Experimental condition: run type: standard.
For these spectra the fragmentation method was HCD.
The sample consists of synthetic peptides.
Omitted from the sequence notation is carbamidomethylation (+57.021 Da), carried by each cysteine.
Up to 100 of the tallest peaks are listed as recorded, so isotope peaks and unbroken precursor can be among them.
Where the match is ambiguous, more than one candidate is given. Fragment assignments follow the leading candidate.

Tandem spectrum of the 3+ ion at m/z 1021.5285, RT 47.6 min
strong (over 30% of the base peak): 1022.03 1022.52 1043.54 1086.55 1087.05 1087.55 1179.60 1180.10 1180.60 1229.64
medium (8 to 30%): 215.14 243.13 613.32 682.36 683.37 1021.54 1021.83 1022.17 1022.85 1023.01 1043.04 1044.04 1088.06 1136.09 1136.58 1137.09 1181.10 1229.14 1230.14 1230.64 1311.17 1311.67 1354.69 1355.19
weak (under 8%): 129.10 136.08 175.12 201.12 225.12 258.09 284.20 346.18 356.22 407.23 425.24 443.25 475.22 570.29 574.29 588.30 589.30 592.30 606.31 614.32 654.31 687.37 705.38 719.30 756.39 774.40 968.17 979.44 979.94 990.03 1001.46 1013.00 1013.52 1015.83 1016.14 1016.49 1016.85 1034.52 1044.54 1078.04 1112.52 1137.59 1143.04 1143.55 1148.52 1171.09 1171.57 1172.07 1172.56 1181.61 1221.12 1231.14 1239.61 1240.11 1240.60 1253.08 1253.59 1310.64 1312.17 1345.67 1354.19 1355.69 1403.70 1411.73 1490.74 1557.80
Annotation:
* 175.12 = y1
* 682.36 = y5
* 1043.04 = y18++
* 1086.55 = y19++
* 1136.09 = y20++
* 1179.60 = y21++
* 1229.14 = y22++
* 1354.19 = y24++
* 243.13 = b2
* 356.22 = b3
* 443.25 = b4
* 606.31 = b5
* 705.38 = b6
* 1034.52 = y18-NH3++
* 1078.04 = y19-NH3++
* 1171.09 = y21-NH3++
* 1345.67 = y24-NH3++
* 225.12 = b2-H2O
* 425.24 = b4-H2O
* 588.30 = b5-H2O
* 687.37 = b6-H2O
* 774.40 = b7-H2O
* 215.14 = a2
* 136.08 = imm Y
* 589.30 = b5-H2O iso1
* 683.37 = y5 iso1
* 1087.05 = y19++ iso1
* 1087.55 = y19++ iso2
* 1088.06 = y19++ iso3
* 1136.58 = y20++ iso1
* 1137.09 = y20++ iso2
* 1137.59 = y20++ iso3
* 1180.10 = y21++ iso1
* 1180.60 = y21++ iso2
* 1181.10 = y21++ iso3
Peptide call: ELLSYVSVSPQSGVVFAQRAFDHEQLR
Confidence: strong, 90%
Chemical formula: C137H212N38O42
Monoisotopic mass: 3061.5621 Da
Precursor mass error: +0.5 ppm
Share of listed intensity explained: 45%
Bond coverage: 10 of 26
Observed mass: 3061.564 Da
Order taken from the database: E1-L2, P10-D22, H23-L26